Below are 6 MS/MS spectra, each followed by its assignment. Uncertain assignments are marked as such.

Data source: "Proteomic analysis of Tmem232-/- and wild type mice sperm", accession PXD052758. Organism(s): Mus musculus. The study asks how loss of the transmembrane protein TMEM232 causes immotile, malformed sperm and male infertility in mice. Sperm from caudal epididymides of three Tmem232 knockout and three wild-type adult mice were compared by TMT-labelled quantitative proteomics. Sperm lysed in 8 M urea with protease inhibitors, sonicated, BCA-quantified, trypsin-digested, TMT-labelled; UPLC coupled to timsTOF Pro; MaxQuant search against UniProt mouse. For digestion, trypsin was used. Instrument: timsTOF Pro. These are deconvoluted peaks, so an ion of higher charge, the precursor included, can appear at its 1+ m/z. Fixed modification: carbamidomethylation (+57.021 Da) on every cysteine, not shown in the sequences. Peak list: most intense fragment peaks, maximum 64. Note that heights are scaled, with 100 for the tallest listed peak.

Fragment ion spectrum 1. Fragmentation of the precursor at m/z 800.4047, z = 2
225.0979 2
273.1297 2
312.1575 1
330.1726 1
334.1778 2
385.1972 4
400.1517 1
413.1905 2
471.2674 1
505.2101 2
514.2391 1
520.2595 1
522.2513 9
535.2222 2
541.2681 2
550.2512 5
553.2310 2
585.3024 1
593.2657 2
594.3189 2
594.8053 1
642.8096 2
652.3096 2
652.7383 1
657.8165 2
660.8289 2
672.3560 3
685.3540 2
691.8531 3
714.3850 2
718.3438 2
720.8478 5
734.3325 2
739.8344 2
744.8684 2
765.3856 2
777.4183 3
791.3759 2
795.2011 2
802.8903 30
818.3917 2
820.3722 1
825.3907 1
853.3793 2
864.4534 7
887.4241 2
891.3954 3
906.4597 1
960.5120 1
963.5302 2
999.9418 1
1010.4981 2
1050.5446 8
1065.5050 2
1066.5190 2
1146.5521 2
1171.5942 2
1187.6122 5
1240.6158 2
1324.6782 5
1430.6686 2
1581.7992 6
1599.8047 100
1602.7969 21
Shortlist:
1. AFGHHSVSLLDGGFR (0.90)
Calculated monoisotopic mass: 1598.7954 Da; Source protein: 3-mercaptopyruvate sulfurtransferase (Mpst, Q99J99); Taxon: Mus musculus; Precursor neutral mass: 1598.795 Da; Residues whose order the peaks leave open: A1-G3, L9-R15
Labelled peaks:
225.0979 2 ?
273.1297 2 ?
312.1575 1 ?
330.1726 1 ?
334.1778 2 ?
385.1972 4 a4
400.1517 1 ?
413.1905 2 b4
471.2674 1 ?
505.2101 2 ?
514.2391 1 ?
520.2595 1 ?
522.2513 9 a5
535.2222 2 ?
541.2681 2 ?
550.2512 5 b5
553.2310 2 ?
585.3024 1 y11-H2O++
593.2657 2 ?
594.3189 2 y11++
594.8053 1 ?
642.8096 2 ?
652.3096 2 ?
652.7383 1 ?
657.8165 2 ?
660.8289 2 ?
672.3560 3 ?
685.3540 2 ?
691.8531 3 ?
714.3850 2 ?
718.3438 2 b7-H2O
720.8478 5 ?
734.3325 2 ?
739.8344 2 ?
744.8684 2 ?
765.3856 2 ?
777.4183 3 y7
791.3759 2 ?
795.2011 2 ?
802.8903 30 ?
818.3917 2 ?
820.3722 1 ?
825.3907 1 ?
853.3793 2 ?
864.4534 7 y8
887.4241 2 ?
891.3954 3 ?
906.4597 1 ?
960.5120 1 ?
963.5302 2 y9
999.9418 1 ?
1010.4981 2 ?
1050.5446 8 y10
1065.5050 2 ?
1066.5190 2 ?
1146.5521 2 b11-H2O
1171.5942 2 ?
1187.6122 5 y11
1240.6158 2 ?
1324.6782 5 y12
1430.6686 2 ?
1581.7992 6 ?
1599.8047 100 precursor
1602.7969 21 ?

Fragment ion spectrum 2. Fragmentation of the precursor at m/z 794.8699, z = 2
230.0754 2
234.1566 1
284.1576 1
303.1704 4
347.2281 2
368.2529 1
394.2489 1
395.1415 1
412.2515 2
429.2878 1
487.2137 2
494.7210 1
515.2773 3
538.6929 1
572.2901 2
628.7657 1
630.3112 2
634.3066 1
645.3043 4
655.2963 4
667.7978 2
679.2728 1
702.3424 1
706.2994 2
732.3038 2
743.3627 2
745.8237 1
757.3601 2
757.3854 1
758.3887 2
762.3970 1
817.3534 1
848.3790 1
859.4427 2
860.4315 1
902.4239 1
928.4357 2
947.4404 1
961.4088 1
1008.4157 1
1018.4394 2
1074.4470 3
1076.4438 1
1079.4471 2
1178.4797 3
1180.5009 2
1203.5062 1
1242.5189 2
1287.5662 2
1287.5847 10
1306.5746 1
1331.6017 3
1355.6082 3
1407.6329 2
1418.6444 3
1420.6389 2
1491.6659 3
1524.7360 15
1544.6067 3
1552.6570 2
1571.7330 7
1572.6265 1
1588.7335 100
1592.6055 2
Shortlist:
1. GLSKEDAM(+15.99)CAYISK (0.90)
Calculated monoisotopic mass: 1587.7273 Da; Source protein: Acyl-CoA-binding domain-containing protein 7 (Acbd7, Q9D258); Taxon: Mus musculus; Precursor neutral mass: 1587.725 Da; Residues whose order the peaks leave open: G1-L2, A7-M8, S13-K14
Labelled peaks:
230.0754 2 ?
234.1566 1 ?
284.1576 1 ?
303.1704 4 ?
347.2281 2 y3
368.2529 1 ?
394.2489 1 ?
395.1415 1 ?
412.2515 2 ?
429.2878 1 ?
487.2137 2 ?
494.7210 1 ?
515.2773 3 b5
538.6929 1 ?
572.2901 2 ?
628.7657 1 ?
630.3112 2 b6
634.3066 1 ?
645.3043 4 ?
655.2963 4 ?
667.7978 2 ?
679.2728 1 ?
702.3424 1 ?
706.2994 2 ?
732.3038 2 ?
743.3627 2 ?
745.8237 1 ?
757.3601 2 y13-H2O++
757.3854 1 ?
758.3887 2 ?
762.3970 1 ?
817.3534 1 ?
848.3790 1 b8
859.4427 2 ?
860.4315 1 ?
902.4239 1 ?
928.4357 2 ?
947.4404 1 ?
961.4088 1 ?
1008.4157 1 b9
1018.4394 2 ?
1074.4470 3 y9
1076.4438 1 ?
1079.4471 2 b10
1178.4797 3 ?
1180.5009 2 ?
1203.5062 1 y10
1242.5189 2 b11
1287.5662 2 ?
1287.5847 10 ?
1306.5746 1 ?
1331.6017 3 y11
1355.6082 3 b12
1407.6329 2 ?
1418.6444 3 y12
1420.6389 2 ?
1491.6659 3 ?
1524.7360 15 ?
1544.6067 3 ?
1552.6570 2 ?
1571.7330 7 ?
1572.6265 1 ?
1588.7335 100 precursor
1592.6055 2 ?

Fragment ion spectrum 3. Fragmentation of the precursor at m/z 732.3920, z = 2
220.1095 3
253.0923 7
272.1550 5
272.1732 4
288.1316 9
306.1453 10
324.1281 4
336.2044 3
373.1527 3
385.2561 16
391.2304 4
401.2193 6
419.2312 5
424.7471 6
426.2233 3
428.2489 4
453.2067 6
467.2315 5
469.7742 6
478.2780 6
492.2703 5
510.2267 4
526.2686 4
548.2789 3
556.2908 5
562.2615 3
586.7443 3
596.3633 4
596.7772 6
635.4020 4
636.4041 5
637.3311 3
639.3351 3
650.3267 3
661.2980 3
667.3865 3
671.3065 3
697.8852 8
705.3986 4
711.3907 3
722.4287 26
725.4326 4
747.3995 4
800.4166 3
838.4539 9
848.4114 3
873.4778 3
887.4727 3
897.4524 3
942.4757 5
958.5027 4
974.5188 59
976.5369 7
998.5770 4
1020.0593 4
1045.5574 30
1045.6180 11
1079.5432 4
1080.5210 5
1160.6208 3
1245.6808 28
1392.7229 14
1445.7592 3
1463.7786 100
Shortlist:
1. AFSIAHDSLHIPR (0.99)
Calculated monoisotopic mass: 1462.7681 Da; Source protein: Calmin (Clmn, Q8C5W0); Taxon: Mus musculus; Precursor neutral mass: 1462.769 Da; Residues whose order the peaks leave open: H6-D7, P12-R13
Labelled peaks:
220.1095 3 ?
253.0923 7 internal-HD
272.1550 5 ?
272.1732 4 y2
288.1316 9 b3-H2O
306.1453 10 b3
324.1281 4 ?
336.2044 3 ?
373.1527 3 ?
385.2561 16 y3
391.2304 4 ?
401.2193 6 b4-H2O
419.2312 5 b4
424.7471 6 ?
426.2233 3 ?
428.2489 4 ?
453.2067 6 ?
467.2315 5 ?
469.7742 6 ?
478.2780 6 ?
492.2703 5 ?
510.2267 4 ?
526.2686 4 ?
548.2789 3 ?
556.2908 5 ?
562.2615 3 ?
586.7443 3 ?
596.3633 4 ?
596.7772 6 ?
635.4020 4 y5
636.4041 5 ?
637.3311 3 ?
639.3351 3 ?
650.3267 3 ?
661.2980 3 ?
667.3865 3 ?
671.3065 3 ?
697.8852 8 ?
705.3986 4 y6-NH3
711.3907 3 ?
722.4287 26 y6
725.4326 4 ?
747.3995 4 ?
800.4166 3 ?
838.4539 9 ?
848.4114 3 ?
873.4778 3 ?
887.4727 3 ?
897.4524 3 ?
942.4757 5 b9
958.5027 4 ?
974.5188 59 y8
976.5369 7 ?
998.5770 4 ?
1020.0593 4 ?
1045.5574 30 y9
1045.6180 11 ?
1079.5432 4 b10
1080.5210 5 ?
1160.6208 3 ?
1245.6808 28 y11
1392.7229 14 y12
1445.7592 3 ?
1463.7786 100 precursor

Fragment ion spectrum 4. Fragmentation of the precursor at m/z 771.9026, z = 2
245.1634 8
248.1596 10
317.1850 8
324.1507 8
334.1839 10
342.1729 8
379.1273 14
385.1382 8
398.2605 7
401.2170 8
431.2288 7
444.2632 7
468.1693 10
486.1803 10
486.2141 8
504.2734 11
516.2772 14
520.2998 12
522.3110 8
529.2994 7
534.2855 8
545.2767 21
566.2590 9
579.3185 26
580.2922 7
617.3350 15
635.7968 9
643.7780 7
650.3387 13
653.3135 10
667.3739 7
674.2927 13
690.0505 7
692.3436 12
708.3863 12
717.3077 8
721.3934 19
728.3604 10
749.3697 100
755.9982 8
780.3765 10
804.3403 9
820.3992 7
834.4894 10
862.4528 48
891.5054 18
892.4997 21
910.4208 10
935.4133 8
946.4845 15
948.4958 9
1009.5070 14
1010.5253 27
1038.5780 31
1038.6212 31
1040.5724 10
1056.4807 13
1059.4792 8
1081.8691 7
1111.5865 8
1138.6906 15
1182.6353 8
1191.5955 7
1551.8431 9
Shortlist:
1. VYVATFLGFGGNAAR (0.90)
Calculated monoisotopic mass: 1541.7991 Da; Precursor neutral mass: 1541.791 Da; Residues whose order the peaks leave open: V1-T5, N12-R15
Labelled peaks:
245.1634 8 ?
248.1596 10 ?
317.1850 8 ?
324.1507 8 ?
334.1839 10 ?
342.1729 8 ?
379.1273 14 ?
385.1382 8 ?
398.2605 7 ?
401.2170 8 ?
431.2288 7 y4
444.2632 7 ?
468.1693 10 ?
486.1803 10 ?
486.2141 8 ?
504.2734 11 ?
516.2772 14 b5-H2O
520.2998 12 ?
522.3110 8 ?
529.2994 7 ?
534.2855 8 b5
545.2767 21 y6
566.2590 9 ?
579.3185 26 ?
580.2922 7 ?
617.3350 15 ?
635.7968 9 ?
643.7780 7 ?
650.3387 13 ?
653.3135 10 ?
667.3739 7 ?
674.2927 13 ?
690.0505 7 ?
692.3436 12 y7
708.3863 12 ?
717.3077 8 ?
721.3934 19 ?
728.3604 10 ?
749.3697 100 y8
755.9982 8 ?
780.3765 10 ?
804.3403 9 ?
820.3992 7 ?
834.4894 10 ?
862.4528 48 y9
891.5054 18 ?
892.4997 21 ?
910.4208 10 ?
935.4133 8 ?
946.4845 15 ?
948.4958 9 ?
1009.5070 14 y10
1010.5253 27 ?
1038.5780 31 ?
1038.6212 31 ?
1040.5724 10 ?
1056.4807 13 ?
1059.4792 8 ?
1081.8691 7 ?
1111.5865 8 ?
1138.6906 15 ?
1182.6353 8 ?
1191.5955 7 ?
1551.8431 9 ?

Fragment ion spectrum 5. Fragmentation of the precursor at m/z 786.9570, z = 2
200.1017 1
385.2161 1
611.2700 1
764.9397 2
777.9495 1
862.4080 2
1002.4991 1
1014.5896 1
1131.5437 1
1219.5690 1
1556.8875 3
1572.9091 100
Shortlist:
1. RLDVVTGSLTVLSGR (0.60)
Precursor neutral mass: 1571.899 Da
Labelled peaks:
200.1017 1 ?
385.2161 1 b3
611.2700 1 ?
764.9397 2 ?
777.9495 1 precursor-H2O++
862.4080 2 ?
1002.4991 1 ?
1014.5896 1 ?
1131.5437 1 ?
1219.5690 1 ?
1556.8875 3 ?
1572.9091 100 precursor

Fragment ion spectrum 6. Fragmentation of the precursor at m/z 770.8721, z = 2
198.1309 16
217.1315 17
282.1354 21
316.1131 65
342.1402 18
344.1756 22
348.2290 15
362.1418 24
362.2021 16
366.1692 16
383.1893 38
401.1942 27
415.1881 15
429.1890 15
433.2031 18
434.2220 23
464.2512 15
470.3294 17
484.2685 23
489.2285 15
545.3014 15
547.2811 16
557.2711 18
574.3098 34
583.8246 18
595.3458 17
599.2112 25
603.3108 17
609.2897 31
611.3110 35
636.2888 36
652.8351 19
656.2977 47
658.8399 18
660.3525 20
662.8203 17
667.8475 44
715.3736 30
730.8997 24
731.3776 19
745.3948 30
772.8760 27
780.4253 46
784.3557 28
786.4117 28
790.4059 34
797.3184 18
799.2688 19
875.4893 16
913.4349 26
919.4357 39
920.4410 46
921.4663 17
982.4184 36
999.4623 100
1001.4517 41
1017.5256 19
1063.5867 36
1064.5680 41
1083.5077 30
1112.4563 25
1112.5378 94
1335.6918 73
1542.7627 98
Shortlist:
1. EEGIISQQASYMGK (0.90)
Calculated monoisotopic mass: 1539.7239 Da; Source protein: Nesprin-2 (Syne2, Q6ZWQ0); Taxon: Mus musculus; Precursor neutral mass: 1539.730 Da; Residues whose order the peaks leave open: E1-G3, S6-Q7, A9-K14
Labelled peaks:
198.1309 16 ?
217.1315 17 ?
282.1354 21 ?
316.1131 65 b3
342.1402 18 ?
344.1756 22 ?
348.2290 15 ?
362.1418 24 ?
362.2021 16 ?
366.1692 16 ?
383.1893 38 ?
401.1942 27 ?
415.1881 15 ?
429.1890 15 ?
433.2031 18 ?
434.2220 23 ?
464.2512 15 ?
470.3294 17 ?
484.2685 23 ?
489.2285 15 ?
545.3014 15 ?
547.2811 16 ?
557.2711 18 ?
574.3098 34 ?
583.8246 18 ?
595.3458 17 ?
599.2112 25 ?
603.3108 17 ?
609.2897 31 ?
611.3110 35 b6-H2O
636.2888 36 ?
652.8351 19 ?
656.2977 47 y6
658.8399 18 ?
660.3525 20 ?
662.8203 17 ?
667.8475 44 ?
715.3736 30 ?
730.8997 24 ?
731.3776 19 ?
745.3948 30 ?
772.8760 27 ?
780.4253 46 ?
784.3557 28 y7
786.4117 28 ?
790.4059 34 ?
797.3184 18 ?
799.2688 19 ?
875.4893 16 ?
913.4349 26 ?
919.4357 39 ?
920.4410 46 ?
921.4663 17 ?
982.4184 36 y9-NH3
999.4623 100 y9
1001.4517 41 ?
1017.5256 19 ?
1063.5867 36 ?
1064.5680 41 ?
1083.5077 30 ?
1112.4563 25 ?
1112.5378 94 y10
1335.6918 73 ?
1542.7627 98 ?